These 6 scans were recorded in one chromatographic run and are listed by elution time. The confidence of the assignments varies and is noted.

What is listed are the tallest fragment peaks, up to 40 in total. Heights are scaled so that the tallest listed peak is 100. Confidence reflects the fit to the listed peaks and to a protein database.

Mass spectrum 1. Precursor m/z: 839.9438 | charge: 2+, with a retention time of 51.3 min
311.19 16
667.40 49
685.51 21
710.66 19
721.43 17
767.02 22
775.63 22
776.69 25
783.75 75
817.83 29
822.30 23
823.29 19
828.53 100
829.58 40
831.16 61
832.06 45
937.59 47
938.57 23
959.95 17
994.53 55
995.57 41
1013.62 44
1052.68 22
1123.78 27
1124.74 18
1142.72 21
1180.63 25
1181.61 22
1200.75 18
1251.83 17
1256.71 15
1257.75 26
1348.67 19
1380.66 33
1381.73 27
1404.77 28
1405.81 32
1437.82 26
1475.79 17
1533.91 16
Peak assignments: y_7 937.59 | y_8 994.53 | y_9 1180.63 | y_11 1437.82 | y_12 2+ 783.75 | b_5 685.51 | b_10 1257.75 | b_11 1404.77 | b_12 2+ 767.02 | y_11-H2O 2+ 710.66 | b_5-H2O 667.40 | prec-H2O 2+ 831.16 | y_7 M+1 938.57 | y_8 M+1 995.57 | y_9 M+1 1181.61
Interpretation: IKEQWGSLEE[+57.0215]FKK
Match confidence: 0.30
Competing matches: IKEQWGSLE[+57.0215]EFKK (0.30); IKEQWGSLEEFK[+57.0215]K (0.10)
The fragments leave the site open.

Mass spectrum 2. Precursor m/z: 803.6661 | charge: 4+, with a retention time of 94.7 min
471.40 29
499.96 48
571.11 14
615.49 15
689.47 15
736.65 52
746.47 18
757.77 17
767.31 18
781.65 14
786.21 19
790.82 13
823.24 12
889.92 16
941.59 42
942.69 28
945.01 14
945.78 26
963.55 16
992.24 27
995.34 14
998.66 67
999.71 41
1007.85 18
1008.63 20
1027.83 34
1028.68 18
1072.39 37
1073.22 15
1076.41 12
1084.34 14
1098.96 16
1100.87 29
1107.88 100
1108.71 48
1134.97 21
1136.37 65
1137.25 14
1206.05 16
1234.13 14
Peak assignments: y_5 689.47 | y_8 998.66 | y_8 2+ 499.96 | y_15 2+ 889.92 | y_16 2+ 963.55 | y_17 2+ 992.24 | y_18 2+ 1027.83 | y_19 2+ 1084.34 | y_20 2+ 1134.97 | y_22 2+ 1234.13 | b_6 746.47 | b_11 2+ 615.49 | b_14 2+ 786.21 | b_18 2+ 1007.85 | b_19 2+ 1072.39 | b_20 2+ 1107.88 | b_22 2+ 1206.05 | b_17-H2O 2+ 941.59 | y_8 M+1 999.71
Interpretation: KQFNNNPTTIAGFHLDTDQAPVLDELK[+57.0215]K
Match confidence: 0.35
Competing matches: KQFNNNPTTIAGFHLDTDQAPVLD[+57.0215]ELKK (0.15); KQFNNNPTTIAGFHLDTDQAPVLDE[+57.0215]LKK (0.15)
The fragments leave the site open.

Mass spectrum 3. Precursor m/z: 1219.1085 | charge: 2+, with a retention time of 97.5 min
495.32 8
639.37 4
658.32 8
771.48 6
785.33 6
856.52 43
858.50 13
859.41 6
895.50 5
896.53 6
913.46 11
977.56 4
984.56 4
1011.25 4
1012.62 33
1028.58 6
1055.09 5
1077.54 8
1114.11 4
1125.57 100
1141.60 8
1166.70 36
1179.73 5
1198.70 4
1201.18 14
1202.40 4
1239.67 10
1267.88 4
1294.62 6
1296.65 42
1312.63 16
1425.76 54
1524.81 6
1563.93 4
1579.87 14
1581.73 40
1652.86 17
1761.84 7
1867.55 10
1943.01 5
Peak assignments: y_4 495.32 | y_5 658.32 | y_6 771.48 | y_7 858.50 | y_9 1028.58 | y_10 1125.57 | y_11 1239.67 | y_12 1296.65 | y_13 1425.76 | y_14 1524.81 | y_15 1581.73 | y_16 1652.86 | y_21 2+ 1077.54 | b_7 785.33 | b_8 856.52 | b_9 913.46 | b_10 1012.62 | b_11 1141.60 | b_12 1198.70 | b_13 1312.63 | b_16 1579.87 | b_19 1943.01 | y_15-H2O 1563.93 | b_6-H2O 639.37 | b_9-H2O 895.50 | b_9-NH3 896.53 | b_13-H2O 1294.62 | b_18-H2O 1761.84 | a_10 984.56 | y_7 M+1 859.41
Interpretation: [+57.0215]-IINATSQAGVEGNPGLSLYC[+57.0215]STK
Match confidence: 0.70

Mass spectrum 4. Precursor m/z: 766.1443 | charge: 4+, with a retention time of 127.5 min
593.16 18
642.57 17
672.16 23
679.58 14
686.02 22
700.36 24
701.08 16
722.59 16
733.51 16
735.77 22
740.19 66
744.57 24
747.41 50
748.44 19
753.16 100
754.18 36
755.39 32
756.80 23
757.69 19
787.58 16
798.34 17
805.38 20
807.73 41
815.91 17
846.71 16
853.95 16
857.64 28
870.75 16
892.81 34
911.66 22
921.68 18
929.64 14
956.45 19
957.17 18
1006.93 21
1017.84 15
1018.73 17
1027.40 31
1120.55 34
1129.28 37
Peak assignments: y_11 2+ 686.02 | y_15 2+ 892.81 | y_17 2+ 1006.93 | y_19 2+ 1129.28 | y_19 3+ 753.16 | y_20 3+ 807.73 | b_8 805.38 | b_14 2+ 740.19 | b_16 2+ 846.71 | y_16 2+ or y_8-H2O 956.45
Interpretation: VAAADTIYPFTQAENVWLPNKN[+0.9840]DIIEK
Match confidence: 0.35
Competing matches: VAAADTIYPFTQAENVWLPN[+0.9840]KNDIIEK (0.35); VAAADTIYPFTQAEN[+0.9840]VWLPNKNDIIEK (0.05)
The fragments leave the site open.

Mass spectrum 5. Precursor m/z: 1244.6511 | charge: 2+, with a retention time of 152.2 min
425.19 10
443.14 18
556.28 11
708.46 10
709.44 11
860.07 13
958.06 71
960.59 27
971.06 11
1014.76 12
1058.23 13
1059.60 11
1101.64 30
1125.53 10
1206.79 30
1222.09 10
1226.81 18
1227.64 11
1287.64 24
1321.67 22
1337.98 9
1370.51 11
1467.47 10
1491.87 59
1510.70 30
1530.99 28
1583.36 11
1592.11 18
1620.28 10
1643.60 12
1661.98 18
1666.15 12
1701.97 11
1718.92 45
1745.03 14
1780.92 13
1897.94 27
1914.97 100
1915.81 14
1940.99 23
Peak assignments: y_6 708.46 | y_8 960.59 | y_9 1059.60 | y_10 1206.79 | y_11 1321.67 | y_13 1491.87 | y_15 1661.98 | y_16 1718.92 | y_16 2+ 860.07 | y_18 1914.97 | y_18 2+ 958.06 | y_19 2+ 1014.76 | y_21 2+ 1101.64 | b_16 1666.15 | b_17 1780.92 | y_16-NH3 1701.97 | y_18-NH3 1897.94 | b_5-H2O 556.28 | y_20 2+ or b_20 2+ 1058.23 | y_18 M+1 1915.81
Interpretation: [+26.0157]-FLSSLPVGGIGLDFVHDNGYNLK
Match confidence: 0.40
Competing matches: [+26.0157]-FLSSLPVGGLGLDFVHDNGYNLK (0.40)
These differ only by I and L, which have the same mass.

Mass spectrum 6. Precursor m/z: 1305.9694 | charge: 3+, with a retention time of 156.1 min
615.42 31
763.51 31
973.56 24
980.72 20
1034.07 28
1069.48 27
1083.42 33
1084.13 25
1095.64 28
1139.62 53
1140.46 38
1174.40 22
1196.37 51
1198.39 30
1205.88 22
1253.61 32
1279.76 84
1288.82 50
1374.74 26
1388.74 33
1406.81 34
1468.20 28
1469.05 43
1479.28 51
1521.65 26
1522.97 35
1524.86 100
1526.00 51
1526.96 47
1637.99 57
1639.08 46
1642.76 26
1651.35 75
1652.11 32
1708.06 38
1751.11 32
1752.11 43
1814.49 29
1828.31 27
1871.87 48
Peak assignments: y_8 980.72 | y_11 1279.76 | y_14 1524.86 | y_15 1637.99 | y_16 1751.11 | y_20 2+ 1069.48 | y_22 2+ 1198.39 | y_25 2+ 1374.74 | b_12 1406.81 | b_13 1521.65 | b_18 2+ 1034.07 | b_19 2+ 1083.42 | b_23 2+ 1253.61 | b_27 2+ 1469.05 | b_31 2+ 1708.06 | b_34 2+ 1871.87 | y_10-NH3 1205.88 | b_12-H2O 1388.74 | y_5 or b_5 615.42 | b_30 2+ or y_30 2+ 1651.35 | y_14 M+1 1526.00 | y_15 M+1 1639.08
Interpretation: LQEEDPTFHAHTDEETGQ[+0.9840]VIIGGMGELHLDILVDR
Match confidence: 0.75
Competing matches: LQEEDPTFHAHTDEETGQVIIGGMGELHLDILVDR picked at isotope +1 (0.05)
Deamidation and a 13C precursor both add about 1 Da.

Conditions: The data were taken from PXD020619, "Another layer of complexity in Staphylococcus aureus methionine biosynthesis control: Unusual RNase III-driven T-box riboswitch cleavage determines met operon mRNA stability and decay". Species sampled: Staphylococcus aureus subsp. aureus str. Newman. Sample details: strain: Newman; material: cells; medium: chemically defined medium without methionine; treatment: methionine addition after methionine deprivation; dose: 10 mM methionine; time: 240 min after methionine addition; method: Orbitrap Elite, label-free. Enzyme used for proteolysis: trypsin. Fragmented by CID. Fragment m/z values are accurate only to about 0.5.